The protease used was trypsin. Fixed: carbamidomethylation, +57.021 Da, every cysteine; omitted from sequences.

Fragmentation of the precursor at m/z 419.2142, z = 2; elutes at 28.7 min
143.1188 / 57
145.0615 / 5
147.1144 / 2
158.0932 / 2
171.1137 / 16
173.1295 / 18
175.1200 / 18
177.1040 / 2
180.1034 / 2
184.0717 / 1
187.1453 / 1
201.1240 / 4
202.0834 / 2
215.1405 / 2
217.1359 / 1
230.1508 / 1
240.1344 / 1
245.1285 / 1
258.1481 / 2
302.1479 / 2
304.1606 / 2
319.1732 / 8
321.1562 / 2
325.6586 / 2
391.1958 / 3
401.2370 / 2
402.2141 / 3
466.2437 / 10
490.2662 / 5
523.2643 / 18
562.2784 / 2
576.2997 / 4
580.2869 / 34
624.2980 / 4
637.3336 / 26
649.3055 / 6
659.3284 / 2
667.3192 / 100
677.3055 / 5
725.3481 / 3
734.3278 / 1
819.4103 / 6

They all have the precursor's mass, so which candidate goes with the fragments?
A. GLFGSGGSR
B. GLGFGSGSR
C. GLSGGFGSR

C fits best.

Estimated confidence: 99%
Identified fragments: 143.1188 -> a2, 145.0615 -> internal SG, 158.0932 -> y1-NH3, 171.1137 -> b2, 173.1295 -> internal LS-CO, 175.1200 -> y1, 184.0717 -> internal SGG-H2O, 201.1240 -> internal LS, 202.0834 -> internal SGG, 230.1508 -> a3, 240.1344 -> b3-H2O, 245.1285 -> y2-NH3, 258.1481 -> b3, 302.1479 -> y3-NH3, 319.1732 -> y3, 466.2437 -> y4, 523.2643 -> y5, 562.2784 -> y6-H2O, 580.2869 -> y6, 649.3055 -> y7-H2O, 667.3192 -> y7